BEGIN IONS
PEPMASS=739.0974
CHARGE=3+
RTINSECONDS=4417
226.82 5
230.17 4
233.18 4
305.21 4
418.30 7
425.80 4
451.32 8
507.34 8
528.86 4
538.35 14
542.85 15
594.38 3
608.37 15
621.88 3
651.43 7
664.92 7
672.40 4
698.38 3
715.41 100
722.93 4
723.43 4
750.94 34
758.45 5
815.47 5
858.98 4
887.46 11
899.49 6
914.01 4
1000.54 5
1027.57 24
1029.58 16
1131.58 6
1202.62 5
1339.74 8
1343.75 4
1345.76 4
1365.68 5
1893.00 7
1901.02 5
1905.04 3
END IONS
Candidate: (+304.21)-IK(+304.21)YAMIGDPTGALTR, 0.99
Modified residues: a TMTpro tag on the N-terminus and a TMTpro tag on K2
Formula: C87[13C]14H169N21[15N]4O27S
Calculated monoisotopic mass: 2214.2692 Da
Intensity explained: 61%
Backbone bonds with an ion: 7 of 14
Measured neutral mass: 2214.270 Da
Residues the ladder does not order: G7-D8, P9-R15
Fragment matches:
ion	m/z
intact tag	305.21
b1	418.30
b2++	425.80
b3++	507.34
b4++	542.85
b5++	608.37
b6++	664.92
y7-NH3	698.38
y7	715.41
b8++	750.94
y9	887.46
y14++	899.49
y10	1000.54
y11	1131.58
y12	1202.62
y13	1365.68

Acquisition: Digestion: trypsin. The instrument was Orbitrap Fusion Lumos.